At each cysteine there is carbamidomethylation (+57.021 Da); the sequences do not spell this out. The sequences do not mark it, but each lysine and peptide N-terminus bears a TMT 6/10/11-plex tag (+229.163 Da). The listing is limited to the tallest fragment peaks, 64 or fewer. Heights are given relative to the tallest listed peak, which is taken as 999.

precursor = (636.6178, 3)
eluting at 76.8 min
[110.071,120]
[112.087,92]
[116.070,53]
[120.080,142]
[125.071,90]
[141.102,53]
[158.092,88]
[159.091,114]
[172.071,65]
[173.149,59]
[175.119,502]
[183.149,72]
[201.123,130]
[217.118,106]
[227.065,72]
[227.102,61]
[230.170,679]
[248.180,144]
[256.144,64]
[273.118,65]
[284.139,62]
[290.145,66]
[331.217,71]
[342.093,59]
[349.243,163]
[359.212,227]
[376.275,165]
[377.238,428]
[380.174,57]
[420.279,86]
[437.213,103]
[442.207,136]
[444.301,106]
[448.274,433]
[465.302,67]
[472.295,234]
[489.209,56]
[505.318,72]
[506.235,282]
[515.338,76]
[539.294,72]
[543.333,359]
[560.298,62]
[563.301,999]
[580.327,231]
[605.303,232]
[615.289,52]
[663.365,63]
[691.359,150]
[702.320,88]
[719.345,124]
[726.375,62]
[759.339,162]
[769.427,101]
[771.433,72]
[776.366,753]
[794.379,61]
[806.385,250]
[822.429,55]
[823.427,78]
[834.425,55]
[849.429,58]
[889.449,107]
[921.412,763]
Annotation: 175.119 y1, 290.145 y2, 437.213 y3, 377.238 b1, 448.274 b2, 563.301 b3, 691.359 b4, 806.385 b5, 921.412 b6, 158.092 y1-NH3, 273.118 y2-NH3, 506.235 y4-H3PO4, 605.303 y5-H3PO4, 719.345 y6-H3PO4, 776.366 y7-H3PO4, 889.449 y8-H3PO4, 349.243 a1, 420.279 a2, 663.365 a4, 172.071 internal GN, 112.087 imm. R-NH3, 120.080 imm. F, 230.170 intact tag
Suggested sequence: FADQDDIGNVS[+79.9663]FDR
Match confidence: 99%
Molecular formula: C76[13C]4H120N20[15N]O31P
Monoisotopic mass: 1906.8301 Da
Precursor neutral mass: 1906.832 Da

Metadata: Biological source: Homo sapiens. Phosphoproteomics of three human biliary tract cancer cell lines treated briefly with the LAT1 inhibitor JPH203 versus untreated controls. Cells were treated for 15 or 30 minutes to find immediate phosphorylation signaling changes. Recorded for this sample: material: biliary tract cancer cells; strain: KKU-100; time: 15 min; extract: Fe(III)-IMAC phosphopeptide enrichment. The digest was prepared with trypsin. The data come from Q Exactive.